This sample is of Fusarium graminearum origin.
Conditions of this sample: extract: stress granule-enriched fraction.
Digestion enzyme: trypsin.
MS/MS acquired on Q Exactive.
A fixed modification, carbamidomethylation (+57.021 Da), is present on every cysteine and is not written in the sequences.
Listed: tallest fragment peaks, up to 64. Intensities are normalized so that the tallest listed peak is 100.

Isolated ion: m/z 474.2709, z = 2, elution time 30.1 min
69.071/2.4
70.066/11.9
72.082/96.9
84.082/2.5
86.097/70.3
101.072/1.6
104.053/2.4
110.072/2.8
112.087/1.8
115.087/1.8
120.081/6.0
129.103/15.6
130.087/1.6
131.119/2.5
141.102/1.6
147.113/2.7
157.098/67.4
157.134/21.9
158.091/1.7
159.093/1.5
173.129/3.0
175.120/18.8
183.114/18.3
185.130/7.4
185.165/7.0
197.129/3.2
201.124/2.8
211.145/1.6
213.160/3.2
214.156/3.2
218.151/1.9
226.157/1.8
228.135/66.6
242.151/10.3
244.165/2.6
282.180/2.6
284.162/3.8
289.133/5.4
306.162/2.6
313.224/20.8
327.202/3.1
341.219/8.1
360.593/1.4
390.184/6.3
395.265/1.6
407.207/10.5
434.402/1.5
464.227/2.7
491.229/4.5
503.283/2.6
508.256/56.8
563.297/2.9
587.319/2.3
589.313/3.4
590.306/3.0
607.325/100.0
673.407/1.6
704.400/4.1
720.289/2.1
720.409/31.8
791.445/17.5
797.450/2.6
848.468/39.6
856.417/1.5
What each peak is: y1 +R at 175.120, y2 +M at 306.162, y3 +T at 407.207, y4 +T at 508.256, y5 +V at 607.325, y6 +I at 720.409, y7 +A at 791.445, y8 +G at 848.468, b2 +VG at 157.098, b3 +A at 228.135, b4 +I at 341.219, y1-NH3 at 158.091, y2-NH3 at 289.133, y3-NH3 at 390.184, y4-NH3 at 491.229, y5-H2O at 589.313, a2 at 129.103, a4 at 313.224, internal AI-CO at 157.134, internal VT-CO at 173.129, internal VT-H2O at 183.114, internal AI at 185.130, internal IV-CO at 185.165, internal VT at 201.124, internal IV at 213.160, internal GAI at 242.151, imm V at 72.082, imm L/I at 86.097, imm M at 104.053, imm R-NH3 at 112.087
Putative peptide: VGAIVTTMR
Confidence in the match: very strong, 99%
Other contenders: nothing close
PTMs: none; Calculated mass: 946.5270 Da; Explained intensity: 89%; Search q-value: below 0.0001; Protein: Elongation factor 2 (FUG_LOCUS187912, A0A2H3G3C5); Position in protein: 817-825; Species: Gibberella zeae; Measured neutral mass: 946.527 Da; Order not shown by the fragments: none